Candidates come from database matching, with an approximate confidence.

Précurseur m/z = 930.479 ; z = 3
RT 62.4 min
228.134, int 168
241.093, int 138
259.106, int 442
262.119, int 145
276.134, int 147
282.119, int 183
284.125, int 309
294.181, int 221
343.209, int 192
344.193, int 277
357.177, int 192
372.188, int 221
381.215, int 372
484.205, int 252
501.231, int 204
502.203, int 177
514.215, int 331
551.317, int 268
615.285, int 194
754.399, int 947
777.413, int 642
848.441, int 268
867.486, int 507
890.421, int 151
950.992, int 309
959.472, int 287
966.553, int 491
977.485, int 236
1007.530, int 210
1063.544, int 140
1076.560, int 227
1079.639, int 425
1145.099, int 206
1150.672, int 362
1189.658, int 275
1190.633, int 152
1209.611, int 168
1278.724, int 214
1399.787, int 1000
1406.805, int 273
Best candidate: GSNLEFQLGYSH(+57.02)PILVEAPEGISFK
Reliability: medium
Other possibilities: none in contention
Precursor neutral mass: 2788.415 Da
What each peak is: y2 294.181 | y3 381.215 | y5 551.317 | y7 777.413 | y8 848.441 | y9 977.485 | y10 1076.560 | y11 1189.658 | y13 1399.787 | y17(2+) 950.992 | y18(2+) 1007.530 | y20(2+) 1145.099 | y21(2+) 1209.611 | b3 259.106 | b4 372.188 | b5 501.231 | y9-H2O 959.472 | b3-H2O 241.093 | b5-NH3 484.205 | a4 344.193 | internal-NL 228.134 | internal-FQ 276.134 | internal-SH(+57.02) 282.119 | internal-PEG 284.125 | internal-NLE 357.177 | internal-GYSH(+57.02) 502.203

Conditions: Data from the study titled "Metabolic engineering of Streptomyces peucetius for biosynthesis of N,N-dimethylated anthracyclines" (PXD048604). Origin (species): Streptomyces peucetius subsp. caesius. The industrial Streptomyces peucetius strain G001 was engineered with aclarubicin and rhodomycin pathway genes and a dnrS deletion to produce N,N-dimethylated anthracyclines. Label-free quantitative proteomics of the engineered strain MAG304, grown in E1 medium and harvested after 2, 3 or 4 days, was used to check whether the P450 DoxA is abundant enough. Proteolysis: trypsin. The instrument was Q Exactive HF, and the fragmentation method was HCD.